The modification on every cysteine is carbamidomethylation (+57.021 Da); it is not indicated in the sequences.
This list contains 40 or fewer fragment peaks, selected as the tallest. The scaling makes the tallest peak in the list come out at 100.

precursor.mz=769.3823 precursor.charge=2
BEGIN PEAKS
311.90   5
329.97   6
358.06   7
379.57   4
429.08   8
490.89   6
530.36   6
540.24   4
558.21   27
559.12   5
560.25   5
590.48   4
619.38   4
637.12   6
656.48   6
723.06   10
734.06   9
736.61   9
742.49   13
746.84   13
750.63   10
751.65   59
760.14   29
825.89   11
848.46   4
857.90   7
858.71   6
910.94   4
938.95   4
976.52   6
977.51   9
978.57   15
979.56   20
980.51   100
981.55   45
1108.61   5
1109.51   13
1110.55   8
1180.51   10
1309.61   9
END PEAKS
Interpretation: VEEAEPEEFVVEK(+4) [strong]
Elemental formula: C68H100[2H]4N14O26; Matched intensity: 52%; Species: Homo sapiens; Precursor neutral mass: 1536.750 Da; Residues the ladder does not order: V1-E2, P6-K13
Ions assigned: y8 at 980.51, y8 M+1 at 981.55, precursor-H2O^2+ at 760.14, b5 at 558.21, y9 at 1109.51, y10 at 1180.51, y11 at 1309.61, b4 at 429.08, y9 M+1 at 1110.55, b3 at 358.06, y8^2+ at 490.89, b6-H2O at 637.12, b5 M+1 at 559.12, b5-H2O at 540.24

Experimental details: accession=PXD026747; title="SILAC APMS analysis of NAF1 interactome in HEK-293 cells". Derived from Homo sapiens. Sample details: strain: Flp-In T-REx 293; material: cells; time: 3 h induction. Proteolysis was carried out with trypsin. Measurements were performed with LTQ Orbitrap Elite as the instrument. Expect fragment mass errors of up to 0.5 m/z.